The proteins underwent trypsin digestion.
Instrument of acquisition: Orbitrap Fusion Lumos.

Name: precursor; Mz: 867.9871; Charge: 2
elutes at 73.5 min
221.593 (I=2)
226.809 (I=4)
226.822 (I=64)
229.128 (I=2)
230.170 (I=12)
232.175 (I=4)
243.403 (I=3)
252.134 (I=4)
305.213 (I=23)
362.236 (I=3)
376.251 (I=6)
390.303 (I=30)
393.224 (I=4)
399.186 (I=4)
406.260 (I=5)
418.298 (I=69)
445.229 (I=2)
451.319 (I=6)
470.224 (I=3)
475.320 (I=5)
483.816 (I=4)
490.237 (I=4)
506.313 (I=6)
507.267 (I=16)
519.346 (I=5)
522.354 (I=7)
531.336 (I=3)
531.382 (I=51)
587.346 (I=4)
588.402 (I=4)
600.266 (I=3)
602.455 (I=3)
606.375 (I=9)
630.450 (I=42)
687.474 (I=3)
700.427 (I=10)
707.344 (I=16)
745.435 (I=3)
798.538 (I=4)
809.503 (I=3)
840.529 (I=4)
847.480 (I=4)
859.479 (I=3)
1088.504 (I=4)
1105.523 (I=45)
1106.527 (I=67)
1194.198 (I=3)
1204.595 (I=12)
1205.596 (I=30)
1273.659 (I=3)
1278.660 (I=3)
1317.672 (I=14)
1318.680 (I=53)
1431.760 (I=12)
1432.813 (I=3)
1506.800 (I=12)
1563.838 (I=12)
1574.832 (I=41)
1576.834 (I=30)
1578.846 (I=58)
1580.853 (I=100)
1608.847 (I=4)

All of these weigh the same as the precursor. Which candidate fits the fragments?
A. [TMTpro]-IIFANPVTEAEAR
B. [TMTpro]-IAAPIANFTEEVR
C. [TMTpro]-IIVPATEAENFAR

Option C: [TMTpro]-IIVPATEAENFAR. For the b and y ions, the match counts are 4 for A, 2 for B and 10 for C.

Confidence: 99%
Peaks accounted for: 393.224 y3; 507.267 y4; 707.344 y6; 1105.523 y10; 1204.595 y11; 1317.672 y12; 418.298 b1; 531.382 b2; 630.450 b3; 798.538 b5; 229.128 y2-NH3; 490.237 y4-NH3; 1088.504 y10-NH3; 390.303 a1; 602.455 a3; 859.479 precursor-NH3^2; 399.186 int PATE; 470.224 int PATEA; 305.213 intact tag